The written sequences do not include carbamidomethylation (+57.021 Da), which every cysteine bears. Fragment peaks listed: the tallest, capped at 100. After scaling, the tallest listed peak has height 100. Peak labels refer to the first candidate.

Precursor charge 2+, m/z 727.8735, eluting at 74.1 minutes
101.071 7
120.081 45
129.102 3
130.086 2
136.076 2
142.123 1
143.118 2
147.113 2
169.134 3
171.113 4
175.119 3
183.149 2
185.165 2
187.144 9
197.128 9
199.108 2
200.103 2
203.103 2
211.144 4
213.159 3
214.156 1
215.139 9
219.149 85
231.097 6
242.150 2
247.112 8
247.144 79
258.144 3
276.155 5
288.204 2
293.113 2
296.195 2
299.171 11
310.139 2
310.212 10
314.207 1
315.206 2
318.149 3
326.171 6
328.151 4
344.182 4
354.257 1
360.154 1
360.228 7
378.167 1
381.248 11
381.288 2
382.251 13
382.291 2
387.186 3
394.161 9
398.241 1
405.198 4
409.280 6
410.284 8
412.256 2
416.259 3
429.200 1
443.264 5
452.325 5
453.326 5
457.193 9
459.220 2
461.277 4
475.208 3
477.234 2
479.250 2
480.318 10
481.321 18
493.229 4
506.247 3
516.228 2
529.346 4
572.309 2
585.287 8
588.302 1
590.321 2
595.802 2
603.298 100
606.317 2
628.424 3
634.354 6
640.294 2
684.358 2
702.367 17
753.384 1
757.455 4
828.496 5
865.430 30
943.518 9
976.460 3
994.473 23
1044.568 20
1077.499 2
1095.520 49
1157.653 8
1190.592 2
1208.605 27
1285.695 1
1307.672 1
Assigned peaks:
603.298 → y5
219.149 → a2
247.144 → b2
1095.520 → y9
120.081 → imm F
865.430 → y7
1208.605 → y10
994.473 → y8
702.367 → y6
215.139 → internal IT
197.128 → internal VP
187.144 → internal IT-CO
457.193 → internal PTEE
394.161 → internal TEY
585.287 → y5-H2O
360.228 → b3
326.171 → internal ITE-H2O
231.097 → internal TE
276.155 → y2
443.264 → b4-H2O
493.229 → internal TEYV
328.151 → internal PTE
461.277 → b4
344.182 → internal ITE
405.198 → y3
506.247 → y4
976.460 → y8-H2O
129.102 → y1-H2O
387.186 → y3-H2O
169.134 → internal VP-CO
258.144 → y2-H2O
213.159 → internal VI
147.113 → y1
1190.592 → y10-H2O
572.309 → b5-H2O
310.139 → internal PTE-H2O
296.195 → internal VIT-H2O
136.076 → imm Y
185.165 → internal VI-CO
595.802 → y10-H2O^2
590.321 → b5
199.108 → internal PT
203.103 → internal TE-CO
293.113 → internal EY
684.358 → y6-H2O
130.086 → y1-NH3
314.207 → internal VIT
1307.672 → y11
753.384 → b6
Ranked matches:
1) FVITEYVPTEEK	99%
Elemental formula: C68H103N13O22; Calculated monoisotopic mass: 1453.7341 Da; Precursor error: -1.1 ppm; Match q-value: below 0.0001; Protein match: Formate dehydrogenase subunit alpha (F7D13_05515, A0ABX6EFR3); Neutral mass: 1453.732 Da
Likely interfering peptide: VAQLTDAEVLQIR, 2+, precursor 728.41. Ions: b2 171.113, y1 175.119, y2 288.204, b3 299.171, b4 412.256, y3 416.259, y4 529.346, y6 757.455, y7 828.496, y8 943.518, y9 1044.568, y10 1157.653

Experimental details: The sample was prepared from Methylocystis hydrogenophila. Sample details: strain: SC2; material: cells. Protein cleavage by trypsin. For these measurements the instrument was Q Exactive.